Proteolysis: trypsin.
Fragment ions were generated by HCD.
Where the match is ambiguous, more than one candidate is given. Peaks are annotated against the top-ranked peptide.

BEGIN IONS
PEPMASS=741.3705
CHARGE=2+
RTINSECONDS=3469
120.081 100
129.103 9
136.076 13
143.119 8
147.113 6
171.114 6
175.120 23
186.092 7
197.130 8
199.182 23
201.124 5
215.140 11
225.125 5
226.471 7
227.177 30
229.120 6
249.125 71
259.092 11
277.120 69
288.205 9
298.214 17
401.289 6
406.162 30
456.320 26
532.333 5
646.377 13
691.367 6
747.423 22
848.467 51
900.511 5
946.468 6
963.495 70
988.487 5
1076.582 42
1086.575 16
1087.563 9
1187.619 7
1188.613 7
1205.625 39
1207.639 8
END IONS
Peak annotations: 120.081 is F immonium; 175.120 is y1; 201.124 is internal LD-CO; 229.120 is internal LD; 249.125 is a2; 259.092 is internal EE; 277.120 is b2; 288.205 is y2; 401.289 is y3; 406.162 is b3; 532.333 is y4; 646.377 is y5; 747.423 is y6; 848.467 is y7; 946.468 is y8-NH3; 963.495 is y8; 1076.582 is y9; 1187.619 is y10-H2O; 1188.613 is y10-H2O 13C; 1205.625 is y10
Leading candidate: FEELDTTNMLLR
Certainty: 99%
Modified residues: none | Calculated monoisotopic mass: 1480.7232 Da | Error: +2.2 ppm | Matched intensity: 73% | Bond coverage: 10 of 11 | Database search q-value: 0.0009 | Order taken from the database: F1-E2
Likely co-fragmented peptide: LLAVGETDDIPLVK/2 at m/z 741.93, with 147.113 is y1; 227.177 is b2; 298.214 is b3; 456.320 is y4; 900.511 is y8; 1086.575 is y10